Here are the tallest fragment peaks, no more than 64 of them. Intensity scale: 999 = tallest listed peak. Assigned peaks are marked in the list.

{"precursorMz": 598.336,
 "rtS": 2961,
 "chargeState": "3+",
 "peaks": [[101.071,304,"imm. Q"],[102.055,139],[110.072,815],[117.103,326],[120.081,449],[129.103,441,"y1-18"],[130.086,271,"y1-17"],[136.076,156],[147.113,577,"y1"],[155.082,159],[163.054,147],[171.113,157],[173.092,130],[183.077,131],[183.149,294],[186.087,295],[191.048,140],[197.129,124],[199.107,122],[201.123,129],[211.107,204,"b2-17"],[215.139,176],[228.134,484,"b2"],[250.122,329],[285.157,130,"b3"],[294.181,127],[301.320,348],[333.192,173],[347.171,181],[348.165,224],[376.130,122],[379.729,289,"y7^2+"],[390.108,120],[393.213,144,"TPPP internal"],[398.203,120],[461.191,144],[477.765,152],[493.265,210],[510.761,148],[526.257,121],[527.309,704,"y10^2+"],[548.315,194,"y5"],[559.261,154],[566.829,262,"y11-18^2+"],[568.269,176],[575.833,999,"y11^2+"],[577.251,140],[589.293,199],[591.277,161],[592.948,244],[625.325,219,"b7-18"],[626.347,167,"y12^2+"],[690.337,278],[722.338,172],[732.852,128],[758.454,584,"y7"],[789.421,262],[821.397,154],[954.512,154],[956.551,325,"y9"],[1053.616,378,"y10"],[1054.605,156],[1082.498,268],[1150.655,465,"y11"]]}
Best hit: VQGTGVTPPPTPLGTRSK (confidence 0.99)
Modified residues: none; Chemical formula: C78H133N23O25; Calculated mass: 1791.9843 Da; Explained intensity: 44%; Backbone bonds with an ion: 9 of 17; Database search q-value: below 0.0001; Source protein: Pyridoxal-dependent decarboxylase domain-containing protein 1 (Pdxdc1, Q99K01); Position in protein: 681-698; Order taken from the database: V1-Q2, T4-V6, P10-T11, P12-L13, G14-S17

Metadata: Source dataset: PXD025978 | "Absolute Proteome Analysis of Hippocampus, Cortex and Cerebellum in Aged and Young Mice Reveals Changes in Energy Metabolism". The sample under study is from Mus musculus. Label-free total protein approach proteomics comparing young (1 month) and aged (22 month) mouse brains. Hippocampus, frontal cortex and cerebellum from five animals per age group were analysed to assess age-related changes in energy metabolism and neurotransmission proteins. Recorded for this sample: strain: C57BL/10J; extract: SDS lysate, MED FASP LysC and trypsin digest. Digestion: trypsin. Instrument used: Q Exactive HF. Fragmentation used: HCD.